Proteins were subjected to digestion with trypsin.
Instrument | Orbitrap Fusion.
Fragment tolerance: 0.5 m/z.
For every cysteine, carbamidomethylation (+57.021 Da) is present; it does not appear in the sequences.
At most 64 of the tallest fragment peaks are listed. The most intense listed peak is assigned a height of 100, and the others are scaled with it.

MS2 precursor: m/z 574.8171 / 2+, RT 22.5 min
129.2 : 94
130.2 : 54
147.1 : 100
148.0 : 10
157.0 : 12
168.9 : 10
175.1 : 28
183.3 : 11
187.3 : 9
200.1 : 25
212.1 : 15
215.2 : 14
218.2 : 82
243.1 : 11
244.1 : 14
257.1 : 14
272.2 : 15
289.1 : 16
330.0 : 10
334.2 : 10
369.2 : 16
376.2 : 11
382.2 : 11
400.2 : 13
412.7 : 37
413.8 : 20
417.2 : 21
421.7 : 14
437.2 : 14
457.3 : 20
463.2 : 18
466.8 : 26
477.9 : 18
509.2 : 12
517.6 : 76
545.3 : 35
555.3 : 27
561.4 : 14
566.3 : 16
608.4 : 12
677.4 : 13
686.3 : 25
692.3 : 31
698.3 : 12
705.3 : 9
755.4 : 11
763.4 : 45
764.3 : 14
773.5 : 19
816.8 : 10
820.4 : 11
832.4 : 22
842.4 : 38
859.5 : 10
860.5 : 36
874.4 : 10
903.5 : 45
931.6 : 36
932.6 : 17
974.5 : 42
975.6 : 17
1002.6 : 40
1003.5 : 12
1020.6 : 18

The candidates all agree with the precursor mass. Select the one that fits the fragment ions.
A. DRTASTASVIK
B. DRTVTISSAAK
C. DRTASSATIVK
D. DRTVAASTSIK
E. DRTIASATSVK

Candidate B.

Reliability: secure
Peak annotations: y1 (147.1) | y1-H2O (129.2) | y2 (218.2) | y10++ (517.6) | b10 (1002.6) | b9 (931.6) | b8 (860.5) | b5-H2O (555.3) | y2-H2O (200.1) | b6 (686.3) | b7 (773.5) | y5 (463.2) | b9 M+1 (932.6) | b2 (272.2) | y7 (677.4) | b10 M+1 (1003.5) | y4 (376.2) | b7-H2O (755.4)